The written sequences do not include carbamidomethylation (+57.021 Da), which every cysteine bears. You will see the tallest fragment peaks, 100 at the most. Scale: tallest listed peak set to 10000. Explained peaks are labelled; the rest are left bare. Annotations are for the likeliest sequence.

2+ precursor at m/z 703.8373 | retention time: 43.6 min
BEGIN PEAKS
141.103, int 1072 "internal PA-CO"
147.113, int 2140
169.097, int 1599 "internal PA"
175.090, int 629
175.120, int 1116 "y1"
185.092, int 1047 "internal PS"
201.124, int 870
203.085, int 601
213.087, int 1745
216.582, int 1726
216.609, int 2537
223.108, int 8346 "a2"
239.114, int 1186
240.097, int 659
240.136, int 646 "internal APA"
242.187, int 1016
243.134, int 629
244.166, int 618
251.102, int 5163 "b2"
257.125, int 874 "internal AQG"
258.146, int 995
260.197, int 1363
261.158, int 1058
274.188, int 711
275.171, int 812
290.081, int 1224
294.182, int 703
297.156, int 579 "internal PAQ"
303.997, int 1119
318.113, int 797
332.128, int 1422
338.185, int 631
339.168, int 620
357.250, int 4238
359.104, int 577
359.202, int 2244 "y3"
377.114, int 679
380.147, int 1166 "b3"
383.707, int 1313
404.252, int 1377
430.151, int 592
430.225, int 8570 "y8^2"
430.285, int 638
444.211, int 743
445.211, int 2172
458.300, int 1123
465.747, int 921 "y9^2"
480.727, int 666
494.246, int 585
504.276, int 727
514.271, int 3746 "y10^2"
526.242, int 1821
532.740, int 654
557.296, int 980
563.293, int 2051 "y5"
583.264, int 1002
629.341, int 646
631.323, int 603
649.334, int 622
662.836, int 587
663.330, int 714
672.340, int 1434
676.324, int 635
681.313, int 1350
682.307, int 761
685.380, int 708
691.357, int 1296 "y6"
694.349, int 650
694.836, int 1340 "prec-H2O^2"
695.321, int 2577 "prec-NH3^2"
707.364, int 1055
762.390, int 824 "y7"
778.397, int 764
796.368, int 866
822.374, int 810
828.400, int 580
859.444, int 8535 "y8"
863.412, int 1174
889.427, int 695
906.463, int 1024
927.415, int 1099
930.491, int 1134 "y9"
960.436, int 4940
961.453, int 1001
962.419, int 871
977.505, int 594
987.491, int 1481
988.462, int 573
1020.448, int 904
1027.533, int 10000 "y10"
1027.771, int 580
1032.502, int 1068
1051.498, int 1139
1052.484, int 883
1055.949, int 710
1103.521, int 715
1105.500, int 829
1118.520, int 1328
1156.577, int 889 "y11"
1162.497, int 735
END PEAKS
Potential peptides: {"SYEPAPAQGFPSR": "99%"}
PTMs: none
Error: -1.8 ppm
Intensity explained: 45%
Cleavages seen: 9 of 12
Measured neutral mass: 1405.660 Da

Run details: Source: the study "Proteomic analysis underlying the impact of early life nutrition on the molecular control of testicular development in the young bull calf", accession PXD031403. The material is from Bos taurus. Sample conditions: material: testes parenchyma. Cleaved with trypsin. Mass spectrometer Q Exactive, fragmentation HCD.